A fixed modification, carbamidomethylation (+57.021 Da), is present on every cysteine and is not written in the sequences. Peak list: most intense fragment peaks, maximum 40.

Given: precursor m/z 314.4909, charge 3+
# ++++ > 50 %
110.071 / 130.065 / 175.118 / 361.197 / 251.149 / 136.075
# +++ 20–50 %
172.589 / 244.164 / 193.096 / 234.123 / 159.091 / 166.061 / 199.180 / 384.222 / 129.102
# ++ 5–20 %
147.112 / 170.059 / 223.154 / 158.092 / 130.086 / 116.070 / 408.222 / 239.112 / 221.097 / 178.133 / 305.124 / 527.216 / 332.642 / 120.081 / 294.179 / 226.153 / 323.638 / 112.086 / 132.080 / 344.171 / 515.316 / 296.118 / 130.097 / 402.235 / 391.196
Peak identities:
immonium H 110.071
y_1 175.118
y_2 361.197
b_2 251.149
y_2-17^2+ 172.589
immonium W 159.091
a_2 223.154
y_1-17 158.092
int. HT 239.112
immonium R-17 112.086
y_2-17 344.171
Shortlist:
1) LHTNDWR	likely, 80%
Measured neutral mass: 940.451 Da

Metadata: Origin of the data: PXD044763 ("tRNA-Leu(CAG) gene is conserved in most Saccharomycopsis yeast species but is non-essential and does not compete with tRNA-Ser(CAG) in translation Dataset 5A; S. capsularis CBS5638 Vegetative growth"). The sample material stems from Saccharomycopsis capsularis. Recorded for this sample: strain: CBS5638; material: cells; time: 3 days (vegetative growth); medium: YPD agar. Proteolysis: trypsin. Mass spectrometer: Q Exactive. Fragmentation method: HCD.